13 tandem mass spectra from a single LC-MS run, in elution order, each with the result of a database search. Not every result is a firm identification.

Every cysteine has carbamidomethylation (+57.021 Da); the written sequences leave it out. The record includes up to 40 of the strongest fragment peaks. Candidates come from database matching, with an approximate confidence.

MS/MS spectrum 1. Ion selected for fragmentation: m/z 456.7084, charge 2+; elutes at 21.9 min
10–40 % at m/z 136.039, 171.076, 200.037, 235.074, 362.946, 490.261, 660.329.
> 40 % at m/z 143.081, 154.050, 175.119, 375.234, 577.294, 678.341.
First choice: SM[+15.9949]TSDSLR (confident, 99%)
Interpreted peaks: y1 = 175.119 | y3 = 375.234 | y4 = 490.261 | y5 = 577.294 | y6 = 678.341 | b2 = 235.074 | y6-H2O = 660.329 | b2-CH4SO = 171.076

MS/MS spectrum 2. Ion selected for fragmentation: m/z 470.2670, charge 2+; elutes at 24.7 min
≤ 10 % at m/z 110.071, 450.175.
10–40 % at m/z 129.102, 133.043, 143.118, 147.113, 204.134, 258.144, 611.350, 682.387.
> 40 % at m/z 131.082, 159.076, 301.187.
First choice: SAVAAAPAPGK (confident, 99%)
Interpreted peaks: y1 = 147.113 | y2 = 204.134 | y3 = 301.187 | y7 = 611.350 | y8 = 682.387 | b2 = 159.076 | b3 = 258.144 | y1-H2O = 129.102 | a2 = 131.082

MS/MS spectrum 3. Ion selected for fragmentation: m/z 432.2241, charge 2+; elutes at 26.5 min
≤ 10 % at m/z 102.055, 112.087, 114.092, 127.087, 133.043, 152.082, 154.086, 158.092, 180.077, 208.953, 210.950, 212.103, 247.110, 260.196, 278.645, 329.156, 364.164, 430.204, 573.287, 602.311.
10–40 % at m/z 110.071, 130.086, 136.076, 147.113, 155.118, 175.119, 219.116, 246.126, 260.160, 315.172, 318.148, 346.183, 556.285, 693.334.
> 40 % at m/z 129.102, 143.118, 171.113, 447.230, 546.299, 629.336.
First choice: GIM[+15.9949]VTGNR (confident, 99%)
Interpreted peaks: y1 = 175.119 | y3 = 346.183 | y4 = 447.230 | y5 = 546.299 | y6 = 693.334 | b2 = 171.113 | b3 = 318.148 | y1-NH3 = 158.092 | y3-NH3 = 329.156 | y4-NH3 = 430.204 | y6-CH4SO = 629.336 | a2 = 143.118 | M[+15.9949]V-CO internal = 219.116 | M[+15.9949]V internal = 247.110 | immonium R-NH3 = 112.087

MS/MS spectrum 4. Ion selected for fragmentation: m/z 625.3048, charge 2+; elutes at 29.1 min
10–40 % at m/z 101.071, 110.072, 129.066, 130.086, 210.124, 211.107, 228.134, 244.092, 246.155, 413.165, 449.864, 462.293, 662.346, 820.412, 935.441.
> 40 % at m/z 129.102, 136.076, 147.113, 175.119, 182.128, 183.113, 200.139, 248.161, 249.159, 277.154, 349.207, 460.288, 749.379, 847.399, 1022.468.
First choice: QVSDASSDLTAR (confident, 99%)
Interpreted peaks: y1 = 175.119 | y2 = 246.155 | y4 = 460.288 | y6 = 662.346 | y7 = 749.379 | y8 = 820.412 | y9 = 935.441 | y10 = 1022.468 | b2 = 228.134 | b2-H2O = 210.124 | b2-NH3 = 211.107 | b4-NH3 = 413.165 | a1 = 101.071 | a2 = 200.139

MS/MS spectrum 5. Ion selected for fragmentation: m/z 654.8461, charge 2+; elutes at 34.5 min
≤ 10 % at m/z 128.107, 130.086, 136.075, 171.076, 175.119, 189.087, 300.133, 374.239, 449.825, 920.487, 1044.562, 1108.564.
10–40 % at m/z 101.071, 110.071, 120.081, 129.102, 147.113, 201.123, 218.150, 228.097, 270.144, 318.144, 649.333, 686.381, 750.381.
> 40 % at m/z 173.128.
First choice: TVSTGLTGAM[+15.9949]GVAK (confident, 99%)
Interpreted peaks: y1 = 147.113 | y2 = 218.150 | y4 = 374.239 | y7 = 649.333 | y8 = 750.381 | y10 = 920.487 | y12 = 1108.564 | b2 = 201.123 | y1-H2O = 129.102 | y1-NH3 = 130.086 | y8-CH4SO = 686.381 | y12-CH4SO = 1044.562 | b3-H2O = 270.144 | a2 = 173.128 | ST-H2O internal = 171.076 | ST internal = 189.087

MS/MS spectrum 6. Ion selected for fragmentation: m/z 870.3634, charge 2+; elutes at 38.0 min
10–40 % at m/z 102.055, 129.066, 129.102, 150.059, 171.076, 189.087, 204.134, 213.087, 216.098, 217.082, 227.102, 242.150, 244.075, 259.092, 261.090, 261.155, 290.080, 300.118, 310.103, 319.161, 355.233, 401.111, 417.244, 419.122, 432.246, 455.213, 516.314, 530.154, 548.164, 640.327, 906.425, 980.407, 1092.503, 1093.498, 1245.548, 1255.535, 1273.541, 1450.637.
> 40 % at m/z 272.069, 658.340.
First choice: ECEEVIRNGGETSEM (confident, 99%)
Interpreted peaks: y1 = 150.059 | y9 = 980.407 | y10 = 1093.498 | y13 = 1450.637 | b2 = 290.080 | b3 = 419.122 | b4 = 548.164 | b11 = 1273.541 | y2-H2O = 261.090 | b2-H2O = 272.069 | b3-H2O = 401.111 | b4-H2O = 530.154 | b11-H2O = 1255.535 | a1 = 102.055 | a11 = 1245.548

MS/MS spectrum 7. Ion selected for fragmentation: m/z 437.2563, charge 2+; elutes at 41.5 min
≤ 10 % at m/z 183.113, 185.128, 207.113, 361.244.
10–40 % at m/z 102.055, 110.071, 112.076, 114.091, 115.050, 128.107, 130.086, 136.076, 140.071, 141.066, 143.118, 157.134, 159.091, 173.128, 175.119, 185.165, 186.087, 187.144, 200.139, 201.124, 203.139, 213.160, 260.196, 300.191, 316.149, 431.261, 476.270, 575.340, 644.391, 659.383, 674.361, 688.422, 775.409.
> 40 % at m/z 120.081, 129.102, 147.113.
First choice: GGALVDTLK (confident, 99%)
Interpreted peaks: y1 = 147.113 | y2 = 260.196 | y3 = 361.244 | y4 = 476.270 | y5 = 575.340 | y6 = 688.422 | b2 = 115.050 | b3 = 186.087 | y1-H2O = 129.102 | y1-NH3 = 130.086 | VDT internal = 316.149

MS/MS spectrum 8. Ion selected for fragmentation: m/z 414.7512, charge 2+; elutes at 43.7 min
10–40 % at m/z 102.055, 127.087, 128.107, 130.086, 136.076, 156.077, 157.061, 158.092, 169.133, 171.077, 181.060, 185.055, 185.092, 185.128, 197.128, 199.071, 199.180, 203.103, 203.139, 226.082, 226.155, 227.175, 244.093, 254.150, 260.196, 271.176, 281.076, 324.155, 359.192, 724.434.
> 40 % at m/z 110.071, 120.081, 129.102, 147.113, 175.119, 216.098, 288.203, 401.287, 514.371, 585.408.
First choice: NEALLLR (confident, 99%)
Interpreted peaks: y1 = 175.119 | y2 = 288.203 | y3 = 401.287 | y4 = 514.371 | y5 = 585.408 | b2 = 244.093 | y1-NH3 = 158.092 | y2-NH3 = 271.176 | b2-H2O = 226.082 | a2 = 216.098 | immonium E = 102.055

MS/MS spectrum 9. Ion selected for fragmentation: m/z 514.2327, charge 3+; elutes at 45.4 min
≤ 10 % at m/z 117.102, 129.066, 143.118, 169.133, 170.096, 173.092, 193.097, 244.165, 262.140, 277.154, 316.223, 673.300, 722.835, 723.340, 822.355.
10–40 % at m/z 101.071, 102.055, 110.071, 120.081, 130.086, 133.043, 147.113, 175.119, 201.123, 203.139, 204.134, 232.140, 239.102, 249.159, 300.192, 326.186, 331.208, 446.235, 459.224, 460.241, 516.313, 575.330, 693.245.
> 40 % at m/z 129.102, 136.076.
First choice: SRCECICPVGFR (leaning, 65%)
Interpreted peaks: y1 = 175.119 | y5 = 575.330 | b5 = 693.245 | immonium E = 102.055 | immonium F = 120.081 | immonium C(cam) = 133.043

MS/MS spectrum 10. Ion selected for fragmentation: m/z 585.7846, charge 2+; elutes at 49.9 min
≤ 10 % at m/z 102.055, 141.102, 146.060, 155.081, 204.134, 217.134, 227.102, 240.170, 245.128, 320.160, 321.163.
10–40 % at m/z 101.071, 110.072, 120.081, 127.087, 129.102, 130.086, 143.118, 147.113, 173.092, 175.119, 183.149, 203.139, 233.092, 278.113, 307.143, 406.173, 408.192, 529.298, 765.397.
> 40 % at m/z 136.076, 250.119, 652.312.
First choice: NYQLPFTCK (confident, 99%)
Interpreted peaks: y1 = 147.113 | y2 = 307.143 | y3 = 408.192 | y5 = 652.312 | y6 = 765.397 | b2 = 278.113 | b3 = 406.173 | y1-H2O = 129.102 | y1-NH3 = 130.086 | a2 = 250.119 | PF-CO internal = 217.134 | PF internal = 245.128 | immonium Q = 101.071 | immonium F = 120.081 | immonium Y = 136.076

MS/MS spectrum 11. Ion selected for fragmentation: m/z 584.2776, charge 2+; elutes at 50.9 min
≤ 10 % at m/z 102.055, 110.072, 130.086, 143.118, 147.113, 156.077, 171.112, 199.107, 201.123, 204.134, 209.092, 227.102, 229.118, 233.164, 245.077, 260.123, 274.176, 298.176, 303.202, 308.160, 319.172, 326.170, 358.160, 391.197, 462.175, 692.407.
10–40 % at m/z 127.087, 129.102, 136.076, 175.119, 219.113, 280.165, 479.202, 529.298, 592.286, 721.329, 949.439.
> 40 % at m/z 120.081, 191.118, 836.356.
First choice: AFIDELCGSR (confident, 99%)
Interpreted peaks: y1 = 175.119 | y3 = 319.172 | y4 = 479.202 | y5 = 592.286 | y6 = 721.329 | y7 = 836.356 | y8 = 949.439 | b2 = 219.113 | y4-NH3 = 462.175 | a2 = 191.118 | ID-CO internal = 201.123 | ID internal = 229.118 | DE internal = 245.077 | IDE internal = 358.160 | immonium E = 102.055 | immonium F = 120.081

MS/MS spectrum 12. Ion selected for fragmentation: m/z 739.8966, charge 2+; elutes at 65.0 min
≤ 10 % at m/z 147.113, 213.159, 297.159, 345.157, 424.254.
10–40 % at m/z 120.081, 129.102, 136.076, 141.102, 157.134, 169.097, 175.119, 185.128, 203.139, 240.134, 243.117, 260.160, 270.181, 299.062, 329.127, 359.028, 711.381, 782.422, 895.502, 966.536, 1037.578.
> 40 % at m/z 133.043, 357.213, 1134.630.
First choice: ALCPAALAPYYLR (confident, 99%)
Interpreted peaks: y1 = 175.119 | y5 = 711.381 | y6 = 782.422 | y7 = 895.502 | y8 = 966.536 | y9 = 1037.578 | y10 = 1134.630 | b2 = 185.128 | b3 = 345.157 | a2 = 157.134 | PAA internal = 240.134 | CPA internal = 329.127 | PAALA internal = 424.254 | immonium C(cam) = 133.043 | immonium Y = 136.076

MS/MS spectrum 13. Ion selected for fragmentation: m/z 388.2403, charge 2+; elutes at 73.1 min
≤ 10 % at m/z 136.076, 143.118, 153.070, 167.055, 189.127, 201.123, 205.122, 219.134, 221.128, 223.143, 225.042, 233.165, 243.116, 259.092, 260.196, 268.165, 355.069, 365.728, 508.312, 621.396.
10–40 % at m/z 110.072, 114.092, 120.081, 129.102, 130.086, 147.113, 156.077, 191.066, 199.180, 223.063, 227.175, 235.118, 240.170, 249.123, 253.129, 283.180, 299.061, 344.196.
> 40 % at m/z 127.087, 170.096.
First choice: PGLTFLK (leaning, 65%)
Interpreted peaks: y1 = 147.113 | y2 = 260.196 | y4 = 508.312 | y5 = 621.396 | b3 = 268.165 | y1-H2O = 129.102 | y1-NH3 = 130.086 | a2 = 127.087 | a3 = 240.170 | immonium F = 120.081

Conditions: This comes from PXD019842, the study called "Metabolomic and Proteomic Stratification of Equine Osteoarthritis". The sample analysed here came from Equus caballus. Experimental condition: material: synovial fluid; extract: ProteoMiner depleted. Protein digestion was performed with trypsin. What were the spectra measured on? Q Exactive.